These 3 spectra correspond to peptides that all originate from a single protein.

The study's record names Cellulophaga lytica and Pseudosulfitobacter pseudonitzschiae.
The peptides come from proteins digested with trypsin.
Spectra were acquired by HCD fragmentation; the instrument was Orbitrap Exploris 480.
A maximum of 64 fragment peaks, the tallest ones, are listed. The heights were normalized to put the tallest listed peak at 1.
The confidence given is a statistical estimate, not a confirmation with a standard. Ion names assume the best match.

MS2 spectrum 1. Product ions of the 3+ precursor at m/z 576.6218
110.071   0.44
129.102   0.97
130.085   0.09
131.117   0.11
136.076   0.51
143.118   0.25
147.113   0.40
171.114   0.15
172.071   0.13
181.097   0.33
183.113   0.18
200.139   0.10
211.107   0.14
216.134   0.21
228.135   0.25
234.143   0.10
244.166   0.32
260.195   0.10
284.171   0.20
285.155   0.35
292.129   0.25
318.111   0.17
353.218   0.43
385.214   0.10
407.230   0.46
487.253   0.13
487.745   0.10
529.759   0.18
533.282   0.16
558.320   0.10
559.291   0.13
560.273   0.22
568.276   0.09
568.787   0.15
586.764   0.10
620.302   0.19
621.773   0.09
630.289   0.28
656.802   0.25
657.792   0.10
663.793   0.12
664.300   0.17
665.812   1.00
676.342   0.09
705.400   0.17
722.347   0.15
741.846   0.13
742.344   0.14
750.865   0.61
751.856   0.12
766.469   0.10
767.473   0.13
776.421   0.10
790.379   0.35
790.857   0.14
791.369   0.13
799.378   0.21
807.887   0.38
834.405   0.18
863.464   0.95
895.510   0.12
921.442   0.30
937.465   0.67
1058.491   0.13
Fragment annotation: 147.113 (y1 +K), 284.171 (y2 +H), 385.214 (y3 +T), 834.405 (y8), 921.442 (y9 +S), 1058.491 (y10 +H), 529.759 (y10(2+)), 630.289 (y12(2+) +SN), 665.812 (y13(2+) +A), 722.347 (y14(2+) +I), 750.865 (y15(2+) +G), 807.887 (y16(2+) +N), 228.135 (b2 +LN), 285.155 (b3 +G), 791.369 (b16(2+)), 129.102 (y1-H2O), 130.085 (y1-NH3), 621.773 (y12-NH3(2+)), 656.802 (y13-H2O(2+)), 741.846 (y15-H2O(2+)), 742.344 (y15-NH3(2+)), 799.378 (y16-NH3(2+)), 211.107 (b2-NH3), 790.379 (b8-NH3), 200.139 (a2), 143.118 (int. GI-CO), 171.114 (int. GI), 172.071 (int. NG), 292.129 (int. SGF), 110.071 (imm(H))
Possible sequences:
1. LNGIASNHSSSGFATHK, confident

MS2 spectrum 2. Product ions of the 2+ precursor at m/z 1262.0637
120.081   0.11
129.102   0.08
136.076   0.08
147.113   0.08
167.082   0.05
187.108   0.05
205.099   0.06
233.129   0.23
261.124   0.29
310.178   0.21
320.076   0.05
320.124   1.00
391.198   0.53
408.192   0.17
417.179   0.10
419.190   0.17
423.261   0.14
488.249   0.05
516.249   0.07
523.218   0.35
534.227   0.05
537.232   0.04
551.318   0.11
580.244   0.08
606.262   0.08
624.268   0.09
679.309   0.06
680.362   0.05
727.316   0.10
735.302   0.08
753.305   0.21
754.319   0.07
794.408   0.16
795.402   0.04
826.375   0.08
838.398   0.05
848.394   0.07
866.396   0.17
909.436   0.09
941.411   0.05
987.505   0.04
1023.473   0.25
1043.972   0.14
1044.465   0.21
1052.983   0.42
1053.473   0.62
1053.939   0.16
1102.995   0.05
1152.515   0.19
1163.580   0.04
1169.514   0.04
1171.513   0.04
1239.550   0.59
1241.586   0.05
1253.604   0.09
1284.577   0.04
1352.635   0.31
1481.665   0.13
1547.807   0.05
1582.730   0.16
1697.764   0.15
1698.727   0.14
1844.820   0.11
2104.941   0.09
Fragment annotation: 147.113 (y1 +K), 310.178 (y2 +Y), 423.261 (y3 +L), 551.318 (y4 +Q), 680.362 (y5 +E), 794.408 (y6 +N), 909.436 (y7 +D), 1023.473 (y8 +N), 1152.515 (y9 +E), 1239.550 (y10 +S), 1352.635 (y11 +L), 1481.665 (y12 +E), 1582.730 (y13 +T), 1697.764 (y14 +D), 1844.820 (y15 +F), 2104.941 (y17 +PY), 1052.983 (y17(2+)), 205.099 (b2 +FG), 320.124 (b3 +D), 419.190 (b4 +V), 516.249 (b5 +P), 679.309 (b6 +Y), 826.375 (b7 +F), 941.411 (b8 +D), 1171.513 (b10 +TE), 1284.577 (b11 +L), 129.102 (y1-H2O), 1043.972 (y17-H2O(2+)), 1044.465 (y17-NH3(2+)), 391.198 (a4), 488.249 (a5), 233.129 (int. PY-CO), 261.124 (int. PY), 408.192 (int. PYF), 523.218 (int. PYFD), 624.268 (int. PYFDT), 120.081 (imm(F)), 136.076 (imm(Y))
Possible sequences:
1. FGDVPYFDTELSENDNEQLYK, confident

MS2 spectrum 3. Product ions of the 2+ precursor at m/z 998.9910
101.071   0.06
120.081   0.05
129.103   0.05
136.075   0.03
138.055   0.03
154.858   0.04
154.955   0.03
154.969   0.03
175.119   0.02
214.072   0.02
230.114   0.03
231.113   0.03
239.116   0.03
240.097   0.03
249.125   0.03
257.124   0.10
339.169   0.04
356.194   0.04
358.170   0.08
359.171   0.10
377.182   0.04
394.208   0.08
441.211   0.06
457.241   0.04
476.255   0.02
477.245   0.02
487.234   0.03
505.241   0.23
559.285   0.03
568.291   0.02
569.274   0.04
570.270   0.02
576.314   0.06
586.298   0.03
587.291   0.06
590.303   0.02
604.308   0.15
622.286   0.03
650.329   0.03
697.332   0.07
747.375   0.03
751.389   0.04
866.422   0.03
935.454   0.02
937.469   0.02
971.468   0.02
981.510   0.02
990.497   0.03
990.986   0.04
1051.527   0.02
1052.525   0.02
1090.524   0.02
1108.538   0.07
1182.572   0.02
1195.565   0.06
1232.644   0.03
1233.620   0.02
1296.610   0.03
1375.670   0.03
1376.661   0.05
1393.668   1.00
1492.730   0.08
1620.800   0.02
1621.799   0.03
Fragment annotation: 175.119 (y1 +R), 751.389 (y6), 937.469 (y7 +W), 1108.538 (y10 +GGG), 1195.565 (y11 +S), 1296.610 (y12 +T), 1393.668 (y13 +P), 697.332 (y13(2+)), 1492.730 (y14 +V), 1620.800 (y15 +Q), 249.125 (b2 +FT), 377.182 (b3 +Q), 505.241 (b4 +Q), 604.308 (b5 +V), 1090.524 (y10-H2O), 1375.670 (y13-H2O), 866.422 (y16-NH3(2+)), 231.113 (b2-H2O), 359.171 (b3-H2O), 487.234 (b4-H2O), 586.298 (b5-H2O), 587.291 (b5-NH3), 477.245 (a4), 576.314 (a5), 230.114 (int. TQ), 257.124 (int. QQ), 356.194 (int. QQV), 358.170 (int. TQQ), 457.241 (int. TQQV), 101.071 (imm(Q)), 120.081 (imm(F)), 1621.799 (y15+i)
Possible sequences:
1. FTQQVPTSGGGWGFSWVR, confident

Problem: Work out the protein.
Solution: RagB/SusD domain-containing protein (Celly_0748, F0RBW4, Cellulophaga lytica).

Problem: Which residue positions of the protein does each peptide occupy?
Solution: FTQQVPTSGGGWGFSWVR (87-104), FGDVPYFDTELSENDNEQLYK (145-165), LNGIASNHSSSGFATHK (346-362).

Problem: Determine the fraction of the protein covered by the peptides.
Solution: Of 570 residues, they cover 56 (10%).